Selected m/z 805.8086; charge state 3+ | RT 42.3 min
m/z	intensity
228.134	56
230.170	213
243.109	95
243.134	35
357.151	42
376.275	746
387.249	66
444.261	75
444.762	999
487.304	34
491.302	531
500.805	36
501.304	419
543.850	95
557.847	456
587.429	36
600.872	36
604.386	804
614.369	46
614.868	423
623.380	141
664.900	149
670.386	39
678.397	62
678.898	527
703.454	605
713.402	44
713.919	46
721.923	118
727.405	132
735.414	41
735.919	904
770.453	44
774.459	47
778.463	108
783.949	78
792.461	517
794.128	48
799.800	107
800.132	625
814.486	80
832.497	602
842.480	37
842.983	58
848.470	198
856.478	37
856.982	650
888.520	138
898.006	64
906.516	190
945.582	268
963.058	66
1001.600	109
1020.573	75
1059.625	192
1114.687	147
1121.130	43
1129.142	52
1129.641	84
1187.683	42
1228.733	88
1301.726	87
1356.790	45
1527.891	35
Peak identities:
376.275,y1
491.302,y2
604.386,y3
703.454,y4
832.497,y5
945.582,y6
1059.625,y7
1187.683,y8
1301.726,y9
1527.891,y11
587.429,b1
387.249,b3^2
888.520,b4
444.762,b4^2
1001.600,b5
501.304,b5^2
1114.687,b6
557.847,b6^2
1228.733,b7
614.868,b7^2
1356.790,b8
678.898,b8^2
735.919,b9^2
792.461,b10^2
856.982,b11^2
906.516,b12^2
963.058,b13^2
1020.573,b14^2
814.486,y5-18
670.386,b8-17^2
727.405,b9-17^2
783.949,b10-17^2
848.470,b11-17^2
898.006,b12-17^2
799.800,parent-18^3
800.132,parent-17^3
228.134,IN internal
243.109,NQ internal
243.134,LE internal
357.151,NQN internal
230.170,whole tag
Peptide matches:
* [+229.1629]-K[+229.1629]GEDIINQNLEVLDK[+229.1629], 0.99
Mods: a TMT 6/10/11-plex tag on the N-terminus, a TMT 6/10/11-plex tag on K1 and a TMT 6/10/11-plex tag on K15; Molecular formula: C98[13C]12H186N23[15N]3O33; Monoisotopic mass: 2414.3989 Da; Share of listed intensity explained: 89%; Bonds covered: 13 of 14; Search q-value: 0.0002; Measured neutral mass: 2414.404 Da; Stretches of unproven order: G2-E3

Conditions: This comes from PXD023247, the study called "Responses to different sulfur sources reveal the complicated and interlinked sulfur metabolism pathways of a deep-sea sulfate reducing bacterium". Source organism: Oceanidesulfovibrio marinus. Sample conditions: run type: fraction series; strain: CS1; material: cells. Enzyme: trypsin. Acquisition details: instrument Q Exactive Plus, fragmentation HCD.